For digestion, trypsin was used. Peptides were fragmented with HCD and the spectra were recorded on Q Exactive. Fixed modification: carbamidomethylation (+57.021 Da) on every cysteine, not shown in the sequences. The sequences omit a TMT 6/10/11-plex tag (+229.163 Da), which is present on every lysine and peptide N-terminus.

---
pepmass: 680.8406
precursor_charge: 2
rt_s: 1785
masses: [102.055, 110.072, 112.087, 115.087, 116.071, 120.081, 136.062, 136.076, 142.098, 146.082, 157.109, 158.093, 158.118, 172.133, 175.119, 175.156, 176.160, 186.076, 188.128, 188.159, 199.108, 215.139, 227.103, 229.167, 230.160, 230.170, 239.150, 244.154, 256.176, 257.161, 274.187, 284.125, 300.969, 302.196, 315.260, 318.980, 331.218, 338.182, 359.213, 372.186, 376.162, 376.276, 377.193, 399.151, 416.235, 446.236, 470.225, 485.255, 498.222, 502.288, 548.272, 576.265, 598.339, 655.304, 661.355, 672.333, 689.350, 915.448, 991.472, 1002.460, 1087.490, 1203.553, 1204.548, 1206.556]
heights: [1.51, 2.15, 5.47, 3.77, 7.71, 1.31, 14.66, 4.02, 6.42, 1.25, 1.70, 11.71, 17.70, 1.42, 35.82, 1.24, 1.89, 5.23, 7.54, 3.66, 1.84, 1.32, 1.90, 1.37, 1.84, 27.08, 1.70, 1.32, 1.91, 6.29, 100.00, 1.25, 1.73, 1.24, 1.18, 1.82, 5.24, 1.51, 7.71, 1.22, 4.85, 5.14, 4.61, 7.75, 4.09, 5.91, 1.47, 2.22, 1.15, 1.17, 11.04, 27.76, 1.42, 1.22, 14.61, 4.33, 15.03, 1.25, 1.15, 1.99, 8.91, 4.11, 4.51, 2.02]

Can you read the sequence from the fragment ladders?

Since the precursor at m/z 680.8406 has charge 2+, its neutral mass is 1359.667 Da.

y series, C-terminal residue first, counted from water plus a proton (19.018):
y1 175.119: +156.101 = R
y2 274.187: +99.068 = V
y4 446.236: +172.049 = a gap, perhaps D + G
y6 672.333: +226.097 = a gap, perhaps E + P
y(n) 1002.460: +330.127 = a gap, not read here
The last y ion falls 358.21 short of MH+, which corresponds to E with the terminal +229.16

The b series goes from the N-terminus, and its starting value is a proton (1.007):
b1 359.213: +358.206 = E with the terminal +229.16
b2 416.235: +57.022 = G
b3 576.265: +160.030 = C(+57.02)
b4 689.350: +113.085 = L/I
b6 915.448: +226.098 = a gap, perhaps E + P
b8 1087.490: +172.042 = a gap, perhaps D + G
Remaining mass between the last b ion and MH+ - H2O: 255.17 = a gap, perhaps R + V

These singly charged ions give only part of the sequence: EGCL[226.098 Da][172.042 Da]VR. Read L as L or I.

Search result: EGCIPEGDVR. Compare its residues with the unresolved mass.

- PE: calculated 226.095, observed 226.098
- GD: calculated 172.048, observed 172.042
Total: 1359.666 Da calculated, 1359.667 Da from the precursor.

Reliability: high
Fragment annotation: {"y1": 175.119, "y2": 274.187, "y4": 446.236, "y6": 672.333, "y9": 1002.460, "b1": 359.213, "b2": 416.235, "b3": 576.265, "b4": 689.350, "b6": 915.448, "b8": 1087.490, "y1-H2O": 157.109, "y1-NH3": 158.093, "y2-H2O": 256.176, "y2-NH3": 257.161, "y3-NH3": 372.186, "y6-NH3": 655.304, "a1": 331.218, "a3": 548.272, "a4": 661.355, "int(PE-CO)": 199.108, "int(PE)": 227.103, "int(PEG)": 284.125, "int(PEGD)": 399.151, "int(PEGDV)": 498.222, "Imm-E": 102.055, "Imm-R-NH3": 112.087, "intact tag": 230.170}